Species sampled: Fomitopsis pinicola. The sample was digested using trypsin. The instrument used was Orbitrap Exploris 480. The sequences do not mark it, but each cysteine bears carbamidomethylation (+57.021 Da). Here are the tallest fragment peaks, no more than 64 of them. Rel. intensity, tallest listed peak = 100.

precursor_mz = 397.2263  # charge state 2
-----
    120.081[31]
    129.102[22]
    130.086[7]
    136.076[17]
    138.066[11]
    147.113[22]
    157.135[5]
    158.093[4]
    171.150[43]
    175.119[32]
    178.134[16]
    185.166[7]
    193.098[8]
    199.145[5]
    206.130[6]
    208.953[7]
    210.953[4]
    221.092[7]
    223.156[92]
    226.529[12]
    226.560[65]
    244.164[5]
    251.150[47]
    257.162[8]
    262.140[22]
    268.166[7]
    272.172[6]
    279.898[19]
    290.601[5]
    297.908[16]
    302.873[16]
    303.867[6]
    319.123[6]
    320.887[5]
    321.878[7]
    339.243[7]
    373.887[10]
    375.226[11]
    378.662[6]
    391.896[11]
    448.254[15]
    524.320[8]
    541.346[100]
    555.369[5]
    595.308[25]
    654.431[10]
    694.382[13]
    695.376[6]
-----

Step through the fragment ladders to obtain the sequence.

The precursor ion at m/z 397.2263 carries charge 2+, so its neutral mass is 792.438 Da.

Reading from the C-terminal end, the y series starts at water plus a proton (19.018):
y1 147.113: +128.095 = K
y2 262.140: +115.027 = D
y3 375.226: +113.086 = L/I
y5 595.308: +220.082 = a gap consistent with G + Y
y6 694.382: +99.074 = V
Intact peptide (MH+) less the final y ion: 99.06 = V

Putting the steps together: VV<gap 220.082>LDK. This is not a full sequence. Any L could be I.

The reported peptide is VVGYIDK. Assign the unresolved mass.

GY accounts for the 220.082 gap (calc. 220.085).
Peptide mass: 792.438 Da (calculated).

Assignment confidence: high, 99%
Fragment matches:
  129.102 y1-H2O
  130.086 y1-NH3
  136.076 imm Y
  147.113 y1
  171.150 a2
  199.145 b2
  262.140 y2
  375.226 y3
  595.308 y5
  694.382 y6